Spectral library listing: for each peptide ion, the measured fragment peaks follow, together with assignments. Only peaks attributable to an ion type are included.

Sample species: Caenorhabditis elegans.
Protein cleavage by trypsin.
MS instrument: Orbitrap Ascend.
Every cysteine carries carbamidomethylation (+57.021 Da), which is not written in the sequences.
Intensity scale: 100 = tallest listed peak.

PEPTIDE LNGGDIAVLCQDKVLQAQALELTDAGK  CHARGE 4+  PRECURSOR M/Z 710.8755
129.102 | 14 [y1-18]
200.103 | 23 [internal QA]
204.134 | 11 [y2]
211.108 | 9 [b2-17]
228.134 | 16 [b2]
242.150 | 9 [internal LQ]
243.134 | 10 [internal LE]
275.172 | 22 [y3]
390.198 | 16 [y4]
423.731 | 8 [y8^2]
440.178 | 9 [b5-17]
457.202 | 10 [b5]
491.246 | 37 [y5]
514.274 | 9 [y10-18^2]
570.292 | 9 [b6]
604.330 | 60 [y6]
624.299 | 12 [b7-17]
641.325 | 15 [b7]
715.363 | 15 [y7-18]
723.367 | 19 [b8-17]
733.372 | 100 [y7]
740.393 | 26 [b8]
742.383 | 26 [b14^2]
790.417 | 7 [b15-17^2]
798.927 | 8 [b15^2]
846.458 | 86 [y8]
853.479 | 9 [b9]
862.954 | 14 [b16^2]
863.455 | 16 [b16^2 isotope]
898.472 | 8 [b17^2]
914.490 | 8 [y17^2]
917.494 | 86 [y9]
962.503 | 7 [b18^2]
985.510 | 12 [y18-18^2]
994.511 | 14 [y18^2]
998.015 | 13 [b19^2]
1028.527 | 12 [y10-17]
1045.554 | 22 [y10]
1051.051 | 10 [y19^2]
1116.589 | 20 [y11]
Estimated probability: 0.99

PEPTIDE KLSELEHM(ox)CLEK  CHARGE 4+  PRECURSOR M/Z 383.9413
102.055 | 10 [immonium E]
110.071 | 20 [immonium H]
129.102 | 100 [y1-18]
130.086 | 44 [y1-17]
147.113 | 48 [y1]
224.175 | 8 [b2-18]
242.186 | 17 [b2]
258.145 | 29 [y2-18]
276.154 | 14 [y2]
329.218 | 13 [b3]
417.186 | 17 [y6^2]
440.250 | 8 [b4-18]
458.260 | 24 [b4]
472.701 | 34 [y7-18^2]
481.706 | 10 [y7^2]
538.248 | 13 [y8^2]
549.270 | 11 [y4]
593.764 | 7 [y9-18^2]
632.308 | 16 [y5-64]
696.301 | 13 [y5]
Estimated probability: 0.99

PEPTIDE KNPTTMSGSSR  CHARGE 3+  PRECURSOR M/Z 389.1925
84.081 | 11 [immonium K-17]
104.053 | 19 [immonium M]
117.066 | 2 [internal SG-28]
145.061 | 3 [internal SG]
158.092 | 7 [y1-17]
175.119 | 43 [y1]
194.601 | 2 [y4-18^2]
212.103 | 2 [internal NP]
226.119 | 5 [b2-17]
238.117 | 6 [y5-18^2]
243.145 | 5 [b2]
245.125 | 4 [y2-17]
247.122 | 4 [y5^2]
262.151 | 8 [y2]
282.145 | 5 [internal PTT-18]
300.155 | 4 [internal PTT]
349.183 | 12 [y3]
383.189 | 3 [p-18^3]
406.205 | 43 [y4]
423.235 | 6 [b4-18]
431.195 | 3 [internal PTTM]
441.246 | 4 [b4]
475.226 | 8 [y5-18]
476.214 | 2 [y5-17]
493.236 | 100 [y5]
524.283 | 17 [b5-18]
525.266 | 10 [b5-17]
542.293 | 25 [b5]
606.267 | 5 [y6-18]
624.278 | 12 [y6]
656.307 | 3 [b6-17]
673.334 | 6 [b6]
707.313 | 3 [y7-18]
725.325 | 2 [y7]
Estimated probability: 0.99

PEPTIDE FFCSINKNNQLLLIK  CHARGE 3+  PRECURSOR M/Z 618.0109
120.081 | 88 [immonium F]
129.102 | 11 [y1-18]
130.086 | 7 [y1-17]
133.043 | 8 [immonium C(cam)]
147.113 | 14 [y1]
243.145 | 3 [internal NK]
248.070 | 3 [internal CS]
260.197 | 13 [y2]
267.149 | 79 [a2]
295.144 | 22 [b2]
373.281 | 9 [y3]
455.175 | 9 [b3]
486.364 | 7 [y4]
519.964 | 4 [y13^3]
520.299 | 5 [y13^3 isotope]
542.348 | 5 [y9^2]
568.986 | 2 [y14^3]
599.369 | 13 [y10^2]
599.449 | 8 [y5]
612.334 | 7 [p-17^3]
627.291 | 4 [b10^2]
655.910 | 8 [y11^2]
690.915 | 6 [y12-17^2]
699.427 | 36 [y12^2]
727.506 | 4 [y6]
770.436 | 2 [y13-18^2]
770.930 | 21 [y13-17^2]
779.442 | 100 [y13^2]
841.549 | 6 [y7]
852.976 | 19 [y14^2]
955.594 | 10 [y8]
1083.691 | 4 [y9]
1197.730 | 6 [y10]
Estimated probability: 0.99

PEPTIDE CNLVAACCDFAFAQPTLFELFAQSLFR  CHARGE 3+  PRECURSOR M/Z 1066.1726
120.081 | 38 [immonium F]
175.119 | 9 [y1]
181.097 | 11 [internal PT-18]
191.118 | 8 [internal FA-28]
199.108 | 5 [internal PT]
219.113 | 8 [internal FA]
275.081 | 17 [b2]
294.181 | 9 [internal PTL-18]
312.191 | 5 [internal PTL]
322.187 | 15 [y2]
347.171 | 6 [internal FAQ]
388.164 | 33 [b3]
390.202 | 4 [internal LFE]
435.272 | 7 [y3]
436.095 | 7 [internal CCD]
487.233 | 19 [b4]
522.303 | 22 [y4]
541.245 | 4 [b5-17]
558.271 | 12 [b5]
583.163 | 4 [internal CCDF]
588.302 | 10 [internal PTLFE]
612.280 | 6 [b6-17]
629.307 | 15 [b6]
650.361 | 20 [y5]
701.386 | 6 [internal PTLFEL]
721.398 | 34 [y6]
784.927 | 17 [y13^2]
789.336 | 5 [b7]
839.952 | 6 [y14-18^2]
868.466 | 44 [y7]
981.550 | 27 [y8]
1064.395 | 11 [b9]
1110.594 | 31 [y9]
1211.465 | 7 [b10]
1257.662 | 47 [y10]
1265.478 | 6 [b11-17]
1282.501 | 20 [b11]
1370.746 | 12 [y11]
1429.569 | 8 [b12]
1471.793 | 8 [y12]
1500.607 | 7 [b13]
1550.842 | 9 [y13-18]
1551.839 | 10 [y13-18 isotope]
1568.848 | 100 [y13]
1628.666 | 16 [b14]
1679.883 | 5 [y14-17]
1696.906 | 10 [y14]
1767.944 | 9 [y15]
Estimated probability: 0.99